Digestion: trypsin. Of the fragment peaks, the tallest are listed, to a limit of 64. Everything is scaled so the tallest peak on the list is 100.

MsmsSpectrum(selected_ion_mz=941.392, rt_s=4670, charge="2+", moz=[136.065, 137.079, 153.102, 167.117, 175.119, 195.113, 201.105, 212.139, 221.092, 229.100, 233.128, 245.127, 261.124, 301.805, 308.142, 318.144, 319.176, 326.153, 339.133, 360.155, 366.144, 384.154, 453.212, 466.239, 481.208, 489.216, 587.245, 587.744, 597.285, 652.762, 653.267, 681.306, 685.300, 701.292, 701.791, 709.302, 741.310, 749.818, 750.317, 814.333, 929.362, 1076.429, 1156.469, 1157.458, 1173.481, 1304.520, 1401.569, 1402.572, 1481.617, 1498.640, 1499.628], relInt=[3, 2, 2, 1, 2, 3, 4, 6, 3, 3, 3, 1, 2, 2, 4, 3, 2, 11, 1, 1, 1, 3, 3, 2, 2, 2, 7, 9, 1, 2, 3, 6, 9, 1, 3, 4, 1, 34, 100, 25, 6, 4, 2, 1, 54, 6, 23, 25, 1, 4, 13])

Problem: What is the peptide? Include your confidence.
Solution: {"YGYPPMPFDGC(+57.02)MFGSR": "99%"}

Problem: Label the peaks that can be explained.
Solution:
int(PP-CO)	167.117
y(1)	175.119
int(PP)	195.113
int(PM-CO)	201.105
b(2)	221.092
int(PM)	229.100
int(YP-CO)	233.128
y(2)-NH3	245.127
int(YP)	261.124
int(GYP)	318.144
y(3)	319.176
int(PPM)	326.153
int(PFD)	360.155
b(3)-H2O	366.144
b(3)	384.154
a(4)	453.212
y(4)	466.239
b(4)	481.208
int(YPPM)	489.216
y(10) 2+	587.245
y(10) 2+ iso1	587.744
y(5)	597.285
y(11) 2+	652.762
a(6)	681.306
int(PPMPFD)	685.300
y(12) 2+	701.292
b(6)	709.302
y(13)-NH3 2+	741.310
y(13) 2+	749.818
y(7)	814.333
y(8)	929.362
y(9)	1076.429
y(10)	1173.481
y(11)	1304.520
y(12)	1401.569
y(12) iso1	1402.572
y(13)	1498.640

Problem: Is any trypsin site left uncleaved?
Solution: None present.

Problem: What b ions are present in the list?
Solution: b2, b3, b4 and b6.

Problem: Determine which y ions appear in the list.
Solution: y1, y3, y4, y5, y7, y8, y9, y10, y11, y12 and y13.

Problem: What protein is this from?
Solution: Fatty acid synthase subunit beta (SMACR_00840, A0A8S8ZKQ6), residues 801 to 816.